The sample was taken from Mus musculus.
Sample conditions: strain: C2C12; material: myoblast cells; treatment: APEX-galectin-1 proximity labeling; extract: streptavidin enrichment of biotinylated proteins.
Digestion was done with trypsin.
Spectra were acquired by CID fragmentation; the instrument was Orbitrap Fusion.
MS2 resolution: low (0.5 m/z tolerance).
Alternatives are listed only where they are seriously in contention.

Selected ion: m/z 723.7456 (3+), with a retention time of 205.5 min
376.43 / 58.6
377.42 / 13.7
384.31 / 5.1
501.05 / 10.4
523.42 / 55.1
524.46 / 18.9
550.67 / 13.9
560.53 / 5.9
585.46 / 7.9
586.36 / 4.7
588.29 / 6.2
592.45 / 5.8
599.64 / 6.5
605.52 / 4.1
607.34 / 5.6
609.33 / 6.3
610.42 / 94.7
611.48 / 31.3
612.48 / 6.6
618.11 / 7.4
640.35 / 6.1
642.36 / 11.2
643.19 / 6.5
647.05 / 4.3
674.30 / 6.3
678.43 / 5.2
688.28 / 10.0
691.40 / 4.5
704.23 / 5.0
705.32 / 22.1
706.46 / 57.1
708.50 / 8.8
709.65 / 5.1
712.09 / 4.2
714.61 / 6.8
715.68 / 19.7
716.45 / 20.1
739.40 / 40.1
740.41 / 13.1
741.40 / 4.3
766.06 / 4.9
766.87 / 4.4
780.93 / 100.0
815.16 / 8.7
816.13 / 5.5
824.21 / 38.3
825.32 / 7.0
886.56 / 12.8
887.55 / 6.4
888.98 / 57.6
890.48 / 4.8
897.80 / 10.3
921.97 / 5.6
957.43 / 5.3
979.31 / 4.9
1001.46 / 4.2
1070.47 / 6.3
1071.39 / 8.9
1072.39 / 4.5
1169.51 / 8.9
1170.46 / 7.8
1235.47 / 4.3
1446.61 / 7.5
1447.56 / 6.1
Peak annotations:
y1 376.43
y2 523.42
y3 610.42
y5 886.56
y6++ 501.05
y7++ 550.67
y15++ 979.31
b6 640.35
b7 739.40
b9 957.43
b11++ 585.46
b15++ 824.21
b16++ 897.80
y3-H2O 592.45
y4-NH3 706.46
b15-H2O++ 815.16
b12++ or y9++ 642.36
y1 iso1 377.42
y2 iso1 524.46
y3 iso1 611.48
b7 iso1 740.41
y5 iso1 887.55
Plausible peptides:
1. VLDPNTVFALVNYISFK[TMT6plex]	0.99
Mods: a TMT 6/10/11-plex tag on K17
Chemical formula: C101[13C]4H162N21[15N]O27
Mass error: +3.0 ppm
Explained intensity: 54%
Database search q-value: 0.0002
Neutral mass: 2168.215 Da